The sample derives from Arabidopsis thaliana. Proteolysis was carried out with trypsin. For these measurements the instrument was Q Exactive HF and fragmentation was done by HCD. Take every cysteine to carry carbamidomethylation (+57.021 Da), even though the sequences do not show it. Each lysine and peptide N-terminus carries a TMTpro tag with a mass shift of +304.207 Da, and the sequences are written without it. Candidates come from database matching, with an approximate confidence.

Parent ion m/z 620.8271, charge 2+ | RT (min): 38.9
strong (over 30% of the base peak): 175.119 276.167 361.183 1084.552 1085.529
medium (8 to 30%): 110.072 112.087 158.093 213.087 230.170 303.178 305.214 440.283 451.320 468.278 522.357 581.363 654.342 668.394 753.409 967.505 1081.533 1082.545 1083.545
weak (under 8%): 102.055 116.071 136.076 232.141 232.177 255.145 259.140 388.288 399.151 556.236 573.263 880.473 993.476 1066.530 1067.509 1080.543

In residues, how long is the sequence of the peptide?
Number of residues: 8.

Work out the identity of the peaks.
175.119,y1 +R
361.183,y3 +AD
573.263,y5 +PD
468.278,b1 +Y
581.363,b2 +L
668.394,b3 +S
880.473,b5 +PD
1066.530,b7 +AD
158.093,y1-NH3
556.236,y5-NH3
440.283,a1
399.151,internal PDAD
112.087,Imm-R-NH3
136.076,Imm-Y
305.214,whole tag

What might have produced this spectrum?
#1 YLSPDADR [secure, 98%]

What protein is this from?
Ubiquitin C-terminal hydrolase 12 (UBP12, Q9FPT1), residues 426 to 433; the same sequence is also encoded elsewhere (other genes: 2).

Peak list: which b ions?
b1, b2, b3, b5 and b7.

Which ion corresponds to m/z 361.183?
m/z 361.183 is assigned as y3, that is, the last 3 residues (ADR), charge 1+.

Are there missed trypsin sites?
Zero missed sites.